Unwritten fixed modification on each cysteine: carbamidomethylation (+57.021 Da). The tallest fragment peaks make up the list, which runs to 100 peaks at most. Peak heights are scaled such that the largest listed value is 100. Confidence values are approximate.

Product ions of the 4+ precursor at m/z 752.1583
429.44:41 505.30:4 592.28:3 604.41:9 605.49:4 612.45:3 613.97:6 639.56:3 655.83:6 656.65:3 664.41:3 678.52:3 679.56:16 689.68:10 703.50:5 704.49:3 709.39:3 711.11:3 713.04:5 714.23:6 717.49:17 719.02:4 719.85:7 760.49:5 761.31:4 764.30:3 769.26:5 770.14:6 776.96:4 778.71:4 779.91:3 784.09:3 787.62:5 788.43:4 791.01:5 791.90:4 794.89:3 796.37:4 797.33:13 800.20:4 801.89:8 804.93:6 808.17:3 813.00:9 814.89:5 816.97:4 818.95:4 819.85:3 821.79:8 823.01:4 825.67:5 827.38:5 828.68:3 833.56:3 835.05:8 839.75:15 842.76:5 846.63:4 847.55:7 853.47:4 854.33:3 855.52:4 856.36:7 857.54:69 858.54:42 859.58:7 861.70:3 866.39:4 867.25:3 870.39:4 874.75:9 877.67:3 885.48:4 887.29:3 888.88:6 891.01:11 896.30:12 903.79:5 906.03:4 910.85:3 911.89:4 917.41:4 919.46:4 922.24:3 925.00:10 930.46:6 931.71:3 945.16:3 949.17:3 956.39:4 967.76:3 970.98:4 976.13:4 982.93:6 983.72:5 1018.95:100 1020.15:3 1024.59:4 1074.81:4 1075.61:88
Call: not identified

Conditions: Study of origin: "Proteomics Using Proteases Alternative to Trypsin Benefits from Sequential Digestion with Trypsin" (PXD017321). The material is from Schizosaccharomyces pombe OY26. Experimental condition: strain: oy26; material: whole cell lysate; extract: in-gel digest with AspN. The proteins were cleaved with Asp-N. Which instrument and fragmentation? LTQ Orbitrap Elite and CID. Fragment m/z values are accurate only to about 0.5.